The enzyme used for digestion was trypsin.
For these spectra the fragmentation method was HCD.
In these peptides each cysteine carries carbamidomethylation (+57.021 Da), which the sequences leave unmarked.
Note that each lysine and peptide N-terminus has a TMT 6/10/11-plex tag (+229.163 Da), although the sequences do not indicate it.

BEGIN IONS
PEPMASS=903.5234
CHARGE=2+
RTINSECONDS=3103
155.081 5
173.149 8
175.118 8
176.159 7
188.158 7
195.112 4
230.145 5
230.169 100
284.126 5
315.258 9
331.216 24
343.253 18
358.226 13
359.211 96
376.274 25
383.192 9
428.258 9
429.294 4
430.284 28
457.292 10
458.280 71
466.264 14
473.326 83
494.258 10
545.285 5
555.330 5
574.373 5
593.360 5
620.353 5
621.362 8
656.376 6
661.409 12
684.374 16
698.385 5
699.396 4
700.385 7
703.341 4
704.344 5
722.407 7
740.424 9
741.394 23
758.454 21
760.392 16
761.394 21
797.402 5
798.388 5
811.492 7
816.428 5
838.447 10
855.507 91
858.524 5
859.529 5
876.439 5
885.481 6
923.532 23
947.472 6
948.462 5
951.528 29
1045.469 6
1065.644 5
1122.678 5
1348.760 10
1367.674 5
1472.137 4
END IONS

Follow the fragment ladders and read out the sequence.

The precursor ion at m/z 903.5234 carries charge 2+, so its neutral mass is 1805.032 Da.

y series, read from the C-terminus, beginning at water plus a proton (19.018):
y1 376.274: +357.256 = K(+229.16)
y2 473.326: +97.052 = P
y3 574.373: +101.047 = T
y4 661.409: +87.036 = S
y5 758.454: +97.045 = P
y6 855.507: +97.053 = P
y8 1065.644: +210.137 = tentatively L/I + P, order unknown
y 1348.760: +283.116 = tentatively P + W, order unknown
Between the last y ion and the whole peptide (MH+): 457.28 = tentatively D + L/I, or E + V, after taking off the terminal +229.16, order unknown

b ions read from the N-terminal end; the starting point is a proton (1.007):
b1 359.211: +358.204 = E with the terminal +229.16
b2 458.280: +99.069 = V
b3 555.330: +97.050 = P
b4 684.374: +129.044 = E
b5 741.394: +57.020 = G
b6 838.447: +97.053 = P
b7 951.528: +113.081 = L/I

Answer: the peptide is EVPEGPIPPSTPK, with calculated mass 1805.034 Da. Telling L from I takes more than these masses.

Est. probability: 0.99
Fragment matches: 155.081 internal GP; 195.112 internal PP; 230.169 whole tag; 331.216 a1; 359.211 b1; 376.274 y1; 383.192 internal VPEG; 428.258 y6++; 430.284 a2; 458.280 b2; 473.326 y2; 494.258 internal PEGPI; 555.330 b3; 574.373 y3; 656.376 a4; 661.409 y4; 684.374 b4; 741.394 b5; 758.454 y5; 838.447 b6; 855.507 y6; 923.532 a7; 951.528 b7; 1065.644 y8; 1348.760 y11
Apparently also in the isolation window: QEESLMPSQAVK, charge 2, m/z 902.99; its peaks: 703.341 b4; 816.428 b5; 858.524 y6; 947.472 b6